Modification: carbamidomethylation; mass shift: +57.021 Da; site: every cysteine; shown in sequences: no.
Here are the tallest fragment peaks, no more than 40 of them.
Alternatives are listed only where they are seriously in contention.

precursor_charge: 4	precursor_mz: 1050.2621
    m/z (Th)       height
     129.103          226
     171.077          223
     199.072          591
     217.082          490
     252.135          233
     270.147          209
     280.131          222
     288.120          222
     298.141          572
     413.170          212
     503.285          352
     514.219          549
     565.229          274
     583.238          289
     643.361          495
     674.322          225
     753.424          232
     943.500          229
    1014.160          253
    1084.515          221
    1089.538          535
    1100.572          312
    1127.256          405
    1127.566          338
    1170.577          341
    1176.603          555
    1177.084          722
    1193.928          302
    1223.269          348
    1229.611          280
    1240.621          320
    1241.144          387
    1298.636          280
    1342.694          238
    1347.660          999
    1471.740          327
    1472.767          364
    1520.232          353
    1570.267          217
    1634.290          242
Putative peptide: ESVDTSAELGAVTDEVDKPSSMLDHIELEFEAHINELK
Assignment confidence: good
Elemental formula: C180H285N45O68S
Monoisotopic mass: 4196.9947 Da
Bonds covered: 12 of 37
Neutral mass: 4197.019 Da
Ion assignments:
503.285: y4+
753.424: y6+
1100.572: y9+
1229.611: y10+
1342.694: y11+
1471.740: y12+
1240.621: y21++
1347.660: y23++
1520.232: y26++
1089.538: y29+++
1193.928: y32+++
217.082: b2+
129.103: y1-H2O+
199.072: b2-H2O+
298.141: b3-H2O+
413.170: b4-H2O+
514.219: b5-H2O+
288.120: internal SAE

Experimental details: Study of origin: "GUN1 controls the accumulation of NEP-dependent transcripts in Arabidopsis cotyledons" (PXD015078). Sample origin: Arabidopsis thaliana. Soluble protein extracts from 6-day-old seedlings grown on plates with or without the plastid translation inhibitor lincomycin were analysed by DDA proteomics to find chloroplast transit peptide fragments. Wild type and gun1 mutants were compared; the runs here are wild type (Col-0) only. Sample details: strain: Col-0; genotype: wild type; material: seedlings (cotyledons); treatment: lincomycin; time: 6 days after sowing; extract: soluble protein fraction. Digest: trypsin. The peptides were measured on Q Exactive.